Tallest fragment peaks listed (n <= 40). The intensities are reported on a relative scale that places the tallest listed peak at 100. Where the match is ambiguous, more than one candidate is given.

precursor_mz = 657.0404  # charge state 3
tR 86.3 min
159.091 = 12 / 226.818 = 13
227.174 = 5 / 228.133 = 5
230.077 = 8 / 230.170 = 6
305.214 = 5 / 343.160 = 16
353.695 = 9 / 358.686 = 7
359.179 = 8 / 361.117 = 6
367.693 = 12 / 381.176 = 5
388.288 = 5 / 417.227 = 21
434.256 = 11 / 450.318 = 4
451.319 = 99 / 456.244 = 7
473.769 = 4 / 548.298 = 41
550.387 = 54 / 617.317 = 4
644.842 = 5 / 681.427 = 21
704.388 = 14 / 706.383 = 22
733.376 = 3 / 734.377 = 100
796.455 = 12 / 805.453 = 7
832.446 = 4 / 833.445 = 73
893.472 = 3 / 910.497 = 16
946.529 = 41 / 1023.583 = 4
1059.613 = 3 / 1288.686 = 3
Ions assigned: 451.319 y1 +K(+304.21); 550.387 y2 +V; 681.427 y3 +M; 796.455 y4 +D; 910.497 y5 +N; 1023.583 y6 +L; 434.256 b1 +(+304.21)-E; 548.298 b2 +N; 734.377 b3 +W; 833.445 b4 +V; 946.529 b5 +L; 1059.613 b6 +L; 1288.686 b8 +ND; 893.472 y5-NH3; 706.383 a3; 805.453 a4; 227.174 internal LL; 228.133 internal LN; 230.077 internal ND; 343.160 internal LND; 361.117 internal NDM; 456.244 internal LLND; 159.091 imm. W; 305.214 whole tag
Likeliest peptide: (+304.21)-ENWVLLNDMVK(+304.21) - 99%
Modifications: a TMTpro tag on the N-terminus and a TMTpro tag on K11 | Molecular formula: C77[13C]14H147N17[15N]4O24S | Calculated monoisotopic mass: 1968.1000 Da | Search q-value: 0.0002 | Source protein: Putative cytochrome c biogenesis protein (Bd1604, Q6MMM2) | Observed mass: 1968.099 Da

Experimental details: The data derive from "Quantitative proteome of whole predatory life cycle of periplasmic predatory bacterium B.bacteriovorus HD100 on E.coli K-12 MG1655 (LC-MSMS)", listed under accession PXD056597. Material from Bdellovibrio bacteriovorus HD100 was analysed. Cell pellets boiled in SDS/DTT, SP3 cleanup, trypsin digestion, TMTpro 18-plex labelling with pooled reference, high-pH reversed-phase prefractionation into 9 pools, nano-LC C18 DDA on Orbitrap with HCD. Proteins were cut into peptides with trypsin. For these measurements the instrument was Orbitrap Fusion Lumos.